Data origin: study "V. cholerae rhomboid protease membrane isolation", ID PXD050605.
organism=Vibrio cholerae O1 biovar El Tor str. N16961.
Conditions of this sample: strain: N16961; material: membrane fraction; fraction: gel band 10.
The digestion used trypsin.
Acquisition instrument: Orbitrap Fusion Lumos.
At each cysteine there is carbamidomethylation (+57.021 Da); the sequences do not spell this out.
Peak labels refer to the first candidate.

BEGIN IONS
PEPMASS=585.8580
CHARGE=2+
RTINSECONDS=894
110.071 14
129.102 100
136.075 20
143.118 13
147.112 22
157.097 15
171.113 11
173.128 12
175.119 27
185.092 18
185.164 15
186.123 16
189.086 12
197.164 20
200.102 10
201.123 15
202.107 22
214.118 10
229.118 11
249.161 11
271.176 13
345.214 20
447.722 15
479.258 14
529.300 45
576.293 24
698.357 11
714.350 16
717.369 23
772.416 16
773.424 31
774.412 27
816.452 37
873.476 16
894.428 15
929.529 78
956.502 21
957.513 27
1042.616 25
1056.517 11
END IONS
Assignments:
- 129.102: y1-H2O
- 147.112: y1
- 345.214: y3
- 529.300: y5
- 816.452: y8
- 929.529: y9
- 1042.616: y10
Putative peptide: KILSTVPSPTK (0.99)
Modified residues: none
Molecular formula: C53H95N13O16
Precursor mass error: -0.4 ppm
Explained intensity: 37%
Cleavages seen: 6 of 10
Protein: Deoxycytidylate deaminase-related protein (VC_0175, Q9KVH1)
Position in protein: 11-21
Order not shown by the fragments: S4-V6, P7-S8, P9-T10